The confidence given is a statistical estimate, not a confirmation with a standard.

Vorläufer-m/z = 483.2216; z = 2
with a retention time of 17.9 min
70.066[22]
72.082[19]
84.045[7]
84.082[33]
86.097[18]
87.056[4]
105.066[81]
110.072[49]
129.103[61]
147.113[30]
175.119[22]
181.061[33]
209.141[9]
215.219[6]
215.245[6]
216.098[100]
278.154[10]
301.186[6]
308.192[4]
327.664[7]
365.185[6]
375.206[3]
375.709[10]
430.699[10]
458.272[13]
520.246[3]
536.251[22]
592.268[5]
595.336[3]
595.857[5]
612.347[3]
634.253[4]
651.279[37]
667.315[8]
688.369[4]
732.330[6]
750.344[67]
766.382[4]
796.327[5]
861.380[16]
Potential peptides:
1. SQVDNGSMK | 99%
Intensity explained: 57%
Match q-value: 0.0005
Protein: Transcription termination factor 2 (Ttf2, Q5NC05)
Organism: Mus musculus
Fragment assignments: 147.113 [y1]; 278.154 [y2]; 365.185 [y3]; 536.251 [y5]; 651.279 [y6]; 750.344 [y7]; 216.098 [b2]; 129.103 [y1-H2O]; 634.253 [y6-NH3]; 732.330 [y7-H2O]; 861.380 [y8-NH3]; 430.699 [y8-H2O^2]; 72.082 [imm V]; 84.045 [imm Q-NH3]; 84.082 [imm K-NH3]; 87.056 [imm N]

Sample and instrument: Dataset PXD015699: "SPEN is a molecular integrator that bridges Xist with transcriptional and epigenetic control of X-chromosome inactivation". Species sampled: Mus musculus. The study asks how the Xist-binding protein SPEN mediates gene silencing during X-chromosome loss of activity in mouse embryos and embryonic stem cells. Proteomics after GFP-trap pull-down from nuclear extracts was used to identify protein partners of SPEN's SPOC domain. The sample: material: nuclear extract; extract: GFP-trap immunoprecipitate. Proteolytic enzyme: trypsin. Note that the data were acquired on Q Exactive HF-X with HCD fragmentation.